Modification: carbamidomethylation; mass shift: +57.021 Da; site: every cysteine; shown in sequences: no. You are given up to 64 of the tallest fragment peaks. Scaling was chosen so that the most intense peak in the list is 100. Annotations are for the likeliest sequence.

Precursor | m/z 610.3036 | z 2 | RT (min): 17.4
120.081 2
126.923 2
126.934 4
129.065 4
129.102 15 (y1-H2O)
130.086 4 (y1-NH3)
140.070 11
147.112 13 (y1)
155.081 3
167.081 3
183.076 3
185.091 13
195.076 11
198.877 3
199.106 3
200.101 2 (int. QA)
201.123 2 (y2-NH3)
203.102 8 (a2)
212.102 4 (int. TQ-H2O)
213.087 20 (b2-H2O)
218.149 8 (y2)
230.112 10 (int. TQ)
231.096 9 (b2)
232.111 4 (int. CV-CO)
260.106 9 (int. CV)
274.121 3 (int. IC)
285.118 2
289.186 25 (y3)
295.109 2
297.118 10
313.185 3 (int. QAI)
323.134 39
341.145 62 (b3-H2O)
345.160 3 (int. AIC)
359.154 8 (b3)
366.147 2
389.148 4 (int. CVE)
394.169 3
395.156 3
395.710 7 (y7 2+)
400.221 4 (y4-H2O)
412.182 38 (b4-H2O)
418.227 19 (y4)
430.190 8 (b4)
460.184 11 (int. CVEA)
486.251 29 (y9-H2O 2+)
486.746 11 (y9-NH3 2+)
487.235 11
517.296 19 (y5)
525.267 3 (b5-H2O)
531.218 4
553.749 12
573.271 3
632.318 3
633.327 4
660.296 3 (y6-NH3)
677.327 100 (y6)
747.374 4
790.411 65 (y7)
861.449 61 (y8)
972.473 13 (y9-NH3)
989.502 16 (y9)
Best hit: ETQAICVEAAK
Estimated confidence: near certain, 99%
PTMs: only the fixed ones
Monoisotopic mass: 1218.5914 Da
Precursor mass error: +1.0 ppm
Intensity explained: 79%
Bonds covered: 9 of 10
Protein match: Uncharacterized protein (AWC38_SpisGene9970, A0A2B4S9A3)
Residues: 48-58

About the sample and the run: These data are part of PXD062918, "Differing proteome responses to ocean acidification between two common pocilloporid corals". Organism of origin: Stylophora pistillata. Experimental condition: material: whole body tissue; treatment: seawater pCO2 ~940 ppm; time: 62 days; medium: seawater at 28 C; method: Q Exactive HF, label-free. Protein cleavage by trypsin. Peptides were fragmented with HCD.